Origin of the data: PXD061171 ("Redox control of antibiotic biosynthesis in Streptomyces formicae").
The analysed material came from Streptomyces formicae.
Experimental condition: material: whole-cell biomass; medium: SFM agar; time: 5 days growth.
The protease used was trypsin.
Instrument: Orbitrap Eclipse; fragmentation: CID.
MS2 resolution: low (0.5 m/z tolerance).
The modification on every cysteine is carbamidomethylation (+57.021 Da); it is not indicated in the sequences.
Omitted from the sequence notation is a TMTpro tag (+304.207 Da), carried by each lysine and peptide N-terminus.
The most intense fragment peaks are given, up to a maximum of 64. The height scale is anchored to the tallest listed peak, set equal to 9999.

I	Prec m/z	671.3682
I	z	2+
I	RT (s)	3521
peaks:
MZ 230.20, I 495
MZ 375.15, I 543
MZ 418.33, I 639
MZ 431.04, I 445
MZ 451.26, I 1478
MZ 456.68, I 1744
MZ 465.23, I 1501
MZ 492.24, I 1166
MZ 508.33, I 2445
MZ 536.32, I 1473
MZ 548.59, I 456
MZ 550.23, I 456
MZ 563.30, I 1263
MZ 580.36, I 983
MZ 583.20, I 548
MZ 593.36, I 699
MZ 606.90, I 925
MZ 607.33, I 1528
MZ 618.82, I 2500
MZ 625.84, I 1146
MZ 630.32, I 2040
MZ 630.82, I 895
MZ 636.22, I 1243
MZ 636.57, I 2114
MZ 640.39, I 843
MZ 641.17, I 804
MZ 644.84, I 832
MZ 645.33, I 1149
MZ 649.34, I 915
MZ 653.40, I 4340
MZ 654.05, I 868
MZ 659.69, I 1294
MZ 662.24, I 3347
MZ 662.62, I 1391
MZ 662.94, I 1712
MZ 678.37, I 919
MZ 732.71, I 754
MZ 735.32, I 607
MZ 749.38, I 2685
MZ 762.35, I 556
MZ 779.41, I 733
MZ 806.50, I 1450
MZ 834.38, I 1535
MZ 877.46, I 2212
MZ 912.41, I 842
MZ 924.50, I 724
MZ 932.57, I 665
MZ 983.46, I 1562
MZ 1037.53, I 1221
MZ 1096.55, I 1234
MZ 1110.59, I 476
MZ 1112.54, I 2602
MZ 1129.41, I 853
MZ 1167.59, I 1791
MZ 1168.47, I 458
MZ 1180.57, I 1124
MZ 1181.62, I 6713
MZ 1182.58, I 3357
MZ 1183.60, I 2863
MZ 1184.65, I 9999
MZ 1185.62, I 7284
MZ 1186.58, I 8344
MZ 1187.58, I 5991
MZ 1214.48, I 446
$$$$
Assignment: CAAAAYALAR 99%
Mods: only the fixed ones
Monoisotopic mass: 1340.7195 Da
Precursor error: +1.7 ppm
Matched intensity: 21%
Bonds covered: 9 of 9
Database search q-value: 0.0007
Source protein: Adenylosuccinate lyase (KY5_6790, A0A291QJR5)
Residues: 79-88
Protein's organism: Streptomyces formicae
Matched peaks: 465.23 [b1+], 508.33 [a2+], 536.32 [b2+], 593.36 [y5+], 607.33 [b3+], 662.24 [precursor-H2O++], 678.37 [b4+], 735.32 [y7+], 749.38 [b5+], 806.50 [y8+], 877.46 [y9+], 912.41 [b6+], 983.46 [b7+], 1096.55 [b8+], 1167.59 [b9+], 1168.47 [b9+ isotope]